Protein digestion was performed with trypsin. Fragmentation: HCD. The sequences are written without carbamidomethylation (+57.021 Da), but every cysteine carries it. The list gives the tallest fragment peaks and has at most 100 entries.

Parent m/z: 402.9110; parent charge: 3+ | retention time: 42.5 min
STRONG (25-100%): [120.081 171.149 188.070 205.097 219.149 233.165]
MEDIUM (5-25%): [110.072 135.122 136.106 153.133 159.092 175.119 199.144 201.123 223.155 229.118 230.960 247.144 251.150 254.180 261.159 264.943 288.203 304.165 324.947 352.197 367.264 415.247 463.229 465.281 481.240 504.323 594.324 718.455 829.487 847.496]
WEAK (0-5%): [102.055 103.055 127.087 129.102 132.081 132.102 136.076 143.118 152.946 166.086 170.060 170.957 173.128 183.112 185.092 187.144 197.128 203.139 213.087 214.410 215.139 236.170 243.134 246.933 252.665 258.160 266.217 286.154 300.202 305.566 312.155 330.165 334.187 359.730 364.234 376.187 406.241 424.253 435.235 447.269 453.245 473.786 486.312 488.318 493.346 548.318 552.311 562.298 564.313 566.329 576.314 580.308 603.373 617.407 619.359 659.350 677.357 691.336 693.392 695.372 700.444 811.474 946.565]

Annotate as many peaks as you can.
y1 +K[Label:13C(6)] at 153.133 | y2 +T at 254.180 | y3 +I at 367.264 | y4 +H at 504.323 | y4(2+) at 252.665 | y5 +L at 617.407 | y6 +T at 718.455 | y6(2+) at 359.730 | y7 +E at 847.496 | y7(2+) at 424.253 | y8 +V at 946.565 | y8(2+) at 473.786 | b2 +LF at 261.159 | y1-H2O at 135.122 | y1-NH3 at 136.106 | y2-H2O at 236.170 | y4-H2O at 486.312 | y5-H2O(2+) at 300.202 | y6-H2O at 700.444 | y7-H2O at 829.487 | y7-H2O(2+) at 415.247 | a2 at 233.165 | internal-TL-CO at 187.144 | internal-TL-H2O at 197.128 | internal-VE-CO at 201.123 | internal-TL at 215.139 | internal-FV-CO at 219.149 | internal-LH-CO at 223.155 | internal-VE at 229.118 | internal-FV at 247.144 | internal-LH at 251.150 | internal-VET-H2O at 312.155 | internal-VET at 330.165 | internal-TLH-H2O at 334.187 | internal-TLH at 352.197 | internal-LHI at 364.234 | internal-FVE at 376.187 | internal-TLHI at 465.281 | internal-ETLH at 481.240 | immonium E at 102.055 | immonium H at 110.072 | immonium F at 120.081

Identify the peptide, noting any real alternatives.
LFVETLHITK[Label:13C(6)]
Assignment confidence: 99%
Not ruled out: none found

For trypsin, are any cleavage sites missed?
None present.

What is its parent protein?
Titin (Ttn, A2ASS6), residues 2883 to 2892.